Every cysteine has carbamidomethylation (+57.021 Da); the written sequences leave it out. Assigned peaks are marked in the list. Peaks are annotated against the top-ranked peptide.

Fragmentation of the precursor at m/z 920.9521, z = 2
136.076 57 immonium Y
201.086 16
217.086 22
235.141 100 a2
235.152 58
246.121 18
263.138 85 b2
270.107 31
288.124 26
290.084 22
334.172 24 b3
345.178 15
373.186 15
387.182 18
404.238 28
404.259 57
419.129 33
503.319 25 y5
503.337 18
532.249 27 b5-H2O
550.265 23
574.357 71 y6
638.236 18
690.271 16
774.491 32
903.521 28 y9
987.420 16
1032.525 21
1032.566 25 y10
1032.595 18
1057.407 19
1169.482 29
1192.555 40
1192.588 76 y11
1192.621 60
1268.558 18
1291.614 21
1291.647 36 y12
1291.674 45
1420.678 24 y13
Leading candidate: YVASEVCEESIAVGTVK
Conf.: high
Theoretical neutral mass: 1839.8924 Da | Explained intensity: 43% | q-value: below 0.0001 | From protein: DNA (cytosine-5)-methyltransferase 3B (DNMT3B, Q9UBC3) | Taxon: Homo sapiens | Observed mass: 1839.890 Da

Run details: Biological source: Homo sapiens. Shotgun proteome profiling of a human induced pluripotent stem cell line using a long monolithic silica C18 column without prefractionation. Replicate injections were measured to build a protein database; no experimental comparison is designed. Sample conditions: material: induced pluripotent stem cells; strain: 32R1-P32. For digestion, trypsin was used. The measurements were made on TripleTOF 5600.